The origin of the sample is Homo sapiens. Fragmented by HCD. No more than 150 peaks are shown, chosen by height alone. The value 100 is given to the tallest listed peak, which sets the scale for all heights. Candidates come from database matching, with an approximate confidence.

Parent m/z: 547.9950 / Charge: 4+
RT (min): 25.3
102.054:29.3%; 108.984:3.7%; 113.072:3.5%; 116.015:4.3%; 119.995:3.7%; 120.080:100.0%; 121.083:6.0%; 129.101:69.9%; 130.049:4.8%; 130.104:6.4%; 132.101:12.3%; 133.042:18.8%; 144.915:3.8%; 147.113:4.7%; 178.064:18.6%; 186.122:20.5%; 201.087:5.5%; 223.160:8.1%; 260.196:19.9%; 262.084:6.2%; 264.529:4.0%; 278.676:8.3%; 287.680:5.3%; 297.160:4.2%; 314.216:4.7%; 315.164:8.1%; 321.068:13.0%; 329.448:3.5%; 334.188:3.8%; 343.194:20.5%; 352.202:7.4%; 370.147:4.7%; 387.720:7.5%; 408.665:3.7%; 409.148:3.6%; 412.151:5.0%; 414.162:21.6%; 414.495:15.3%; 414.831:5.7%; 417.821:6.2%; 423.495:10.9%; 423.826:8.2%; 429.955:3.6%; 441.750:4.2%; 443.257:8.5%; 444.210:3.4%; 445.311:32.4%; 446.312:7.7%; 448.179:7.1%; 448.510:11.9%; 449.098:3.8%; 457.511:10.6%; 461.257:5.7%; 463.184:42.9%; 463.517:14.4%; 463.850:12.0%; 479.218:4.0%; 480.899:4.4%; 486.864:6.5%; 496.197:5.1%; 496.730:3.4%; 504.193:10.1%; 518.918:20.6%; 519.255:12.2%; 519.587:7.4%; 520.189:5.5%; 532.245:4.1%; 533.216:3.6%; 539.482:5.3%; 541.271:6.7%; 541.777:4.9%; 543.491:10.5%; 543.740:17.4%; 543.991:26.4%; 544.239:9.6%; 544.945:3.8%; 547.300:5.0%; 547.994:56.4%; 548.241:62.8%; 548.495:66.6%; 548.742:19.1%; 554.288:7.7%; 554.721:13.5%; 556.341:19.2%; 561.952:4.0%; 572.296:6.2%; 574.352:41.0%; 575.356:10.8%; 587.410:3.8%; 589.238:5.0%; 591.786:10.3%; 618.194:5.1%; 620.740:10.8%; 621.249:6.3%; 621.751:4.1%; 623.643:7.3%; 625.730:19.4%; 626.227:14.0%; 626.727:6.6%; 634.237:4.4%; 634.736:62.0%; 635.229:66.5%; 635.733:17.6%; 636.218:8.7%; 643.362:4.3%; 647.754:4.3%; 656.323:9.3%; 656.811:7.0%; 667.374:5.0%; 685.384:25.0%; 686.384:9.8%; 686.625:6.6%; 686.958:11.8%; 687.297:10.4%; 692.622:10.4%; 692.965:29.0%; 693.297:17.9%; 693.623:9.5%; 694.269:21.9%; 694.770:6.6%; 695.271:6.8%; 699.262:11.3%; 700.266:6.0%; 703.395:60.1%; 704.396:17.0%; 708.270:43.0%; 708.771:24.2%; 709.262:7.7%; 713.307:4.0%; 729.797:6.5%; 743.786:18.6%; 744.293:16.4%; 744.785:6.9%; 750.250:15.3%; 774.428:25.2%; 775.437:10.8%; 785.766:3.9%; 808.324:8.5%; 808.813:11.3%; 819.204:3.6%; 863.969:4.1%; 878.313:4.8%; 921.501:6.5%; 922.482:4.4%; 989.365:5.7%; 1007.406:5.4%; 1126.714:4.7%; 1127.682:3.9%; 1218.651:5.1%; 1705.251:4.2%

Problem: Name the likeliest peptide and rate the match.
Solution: C(+57.02)C(+57.02)KADDKETC(+57.02)FAEEGKKL
Reliability: 99%
Next best: nothing close

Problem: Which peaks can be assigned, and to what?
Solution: 132.101 y1+, 260.196 y2+, 445.311 y4+, 223.160 y4++, 574.352 y5+, 287.680 y5++, 703.395 y6+, 352.202 y6++, 774.428 y7+, 387.720 y7++, 921.501 y8+, 461.257 y8++, 541.271 y9++, 591.786 y10++, 656.323 y11++, 518.918 y13+++, 623.643 y16+++, 321.068 b2+, 635.229 b5+, 750.250 b6+, 504.193 b8++, 554.721 b9++, 370.147 b9+++, 634.736 b10++, 423.495 b10+++, 708.270 b11++, 743.786 b12++, 496.197 b12+++, 686.625 b17+++, 556.341 y5-H2O+, 278.676 y5-H2O++, 685.384 y6-H2O+, 343.194 y6-H2O++, 618.194 b5-NH3+, 989.365 b8-H2O+, 625.730 b10-H2O++, 699.262 b11-H2O++, 133.042 a1+, 543.491 p-H2O++++, 543.740 p-NH3++++, 547.994 p++++, 186.122 internal-GK, 201.087 internal-AE, 262.084 internal-TC(+57.02), 314.216 internal-GKK, 315.164 internal-KAD, 443.257 internal-EGKK, 444.210 internal-EEGK, 102.054 imm(E), 120.080 imm(F), 121.083 imm(F) iso1, 423.826 b10+++ iso1, 446.312 y4+ iso1, 519.255 y13+++ iso1, 519.587 y13+++ iso2, 541.777 y9++ iso1, 543.991 p-NH3++++ iso1, 544.239 p-NH3++++ iso2, 548.241 p++++ iso1, 548.495 p++++ iso2, 548.742 p++++ iso3, 575.356 y5+ iso1, 626.227 b10-H2O++ iso1, 626.727 b10-H2O++ iso2, 686.384 y6-H2O+ iso1, 686.958 b17+++ iso1, 687.297 b17+++ iso2, 704.396 y6+ iso1, 708.771 b11++ iso1, 744.293 b12++ iso1, 775.437 y7+ iso1

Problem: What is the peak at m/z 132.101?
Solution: m/z 132.101 = y1+; the last residue (L), charge 1+.

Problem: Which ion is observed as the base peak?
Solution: Ion: imm(F). m/z: 120.080. Corresponds to the immonium ion of phenylalanine.

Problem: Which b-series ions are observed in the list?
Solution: b2, b5, b6, b8, b9, b10, b11, b12 and b17.

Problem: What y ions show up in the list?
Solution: y1, y2, y4, y5, y6, y7, y8, y9, y10, y11, y13 and y16.